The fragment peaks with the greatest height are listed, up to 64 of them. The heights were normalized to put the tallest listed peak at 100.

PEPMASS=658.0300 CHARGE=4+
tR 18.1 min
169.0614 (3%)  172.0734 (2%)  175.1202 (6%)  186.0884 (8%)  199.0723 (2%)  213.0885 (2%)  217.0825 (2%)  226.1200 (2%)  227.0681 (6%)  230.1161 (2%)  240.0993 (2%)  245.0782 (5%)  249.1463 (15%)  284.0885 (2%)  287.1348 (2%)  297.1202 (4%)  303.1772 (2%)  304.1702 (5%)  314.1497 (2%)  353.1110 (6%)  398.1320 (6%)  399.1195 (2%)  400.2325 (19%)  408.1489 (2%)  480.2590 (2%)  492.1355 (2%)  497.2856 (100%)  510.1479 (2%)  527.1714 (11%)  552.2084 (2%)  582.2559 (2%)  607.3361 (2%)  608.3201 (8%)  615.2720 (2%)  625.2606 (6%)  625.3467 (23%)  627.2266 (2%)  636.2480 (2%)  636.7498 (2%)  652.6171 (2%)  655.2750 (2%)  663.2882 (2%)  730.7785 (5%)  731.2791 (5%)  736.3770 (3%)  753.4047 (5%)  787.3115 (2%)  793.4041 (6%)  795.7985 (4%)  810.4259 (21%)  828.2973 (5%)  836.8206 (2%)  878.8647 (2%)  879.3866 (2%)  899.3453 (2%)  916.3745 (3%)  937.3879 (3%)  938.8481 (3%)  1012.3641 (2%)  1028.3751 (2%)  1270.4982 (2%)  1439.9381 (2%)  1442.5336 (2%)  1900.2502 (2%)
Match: EDGNEEDKENQGDETQGQQPPQR picked at isotope +1 - 75%; or EDGNEEDKENQGDETQ[+0.9840]GQQPPQR - 10%
From protein: Y-box-binding protein 1 (YBX1, P67809); Residues: 257-279; Organism: Homo sapiens; Precursor neutral mass: 2628.091 Da (M+1 peak)
What each peak is, taking the likeliest candidate: 175.1202 -> y1 +R; 303.1772 -> y2 +Q; 400.2325 -> y3 +P; 497.2856 -> y4 +P; 249.1463 -> y4++; 625.3467 -> y5 +Q; 753.4047 -> y6 +Q; 810.4259 -> y7 +G; 245.0782 -> b2 +ED; 730.7785 -> b13++; 480.2590 -> y4-NH3; 608.3201 -> y5-NH3; 736.3770 -> y6-NH3; 793.4041 -> y7-NH3; 227.0681 -> b2-H2O; 284.0885 -> b3-H2O; 398.1320 -> b4-H2O; 399.1195 -> b4-NH3; 527.1714 -> b5-H2O; 899.3453 -> b8-H2O; 1270.4982 -> b11-H2O; 1442.5336 -> b13-H2O; 836.8206 -> b15-H2O++; 217.0825 -> a2; 172.0734 -> internal-GN; 186.0884 -> internal-QG; 226.1200 -> internal-QP; 230.1161 -> internal-TQ; 287.1348 -> internal-TQG; 314.1497 -> internal-QGQ; 731.2791 -> b13++ isotope

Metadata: Origin (species): Homo sapiens. Sample conditions: strain: HEK293T; material: virus-like particles; genotype: GAG-MYD88 bait. Protein digestion was performed with trypsin. For these spectra the fragmentation method was HCD.